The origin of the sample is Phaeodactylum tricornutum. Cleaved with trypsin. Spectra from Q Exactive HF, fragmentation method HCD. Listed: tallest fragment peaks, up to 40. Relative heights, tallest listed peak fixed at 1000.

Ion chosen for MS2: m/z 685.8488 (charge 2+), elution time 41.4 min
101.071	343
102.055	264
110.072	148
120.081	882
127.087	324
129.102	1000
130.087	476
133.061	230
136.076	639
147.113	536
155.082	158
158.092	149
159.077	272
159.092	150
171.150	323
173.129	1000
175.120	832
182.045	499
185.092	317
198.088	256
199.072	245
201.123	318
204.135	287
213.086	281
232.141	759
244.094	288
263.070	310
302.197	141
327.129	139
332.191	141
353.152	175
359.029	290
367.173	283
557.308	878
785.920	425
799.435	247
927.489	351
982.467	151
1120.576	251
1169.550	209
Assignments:
175.120 y1
232.141 y2
557.308 y5
799.435 y7
927.489 y9
201.123 b2
158.092 y1-NH3
173.129 a2
101.071 imm Q
102.055 imm E
Peptide call: SIDQGAEIPLDGR (confidence 0.99)
Mods: none
Chemical formula: C57H95N17O22
Theoretical neutral mass: 1369.6838 Da
Precursor error: -0.5 ppm
Share of listed intensity explained: 34%
Cleavages seen: 6 of 12
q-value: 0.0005
Species: Phaeodactylum tricornutum
Measured neutral mass: 1369.683 Da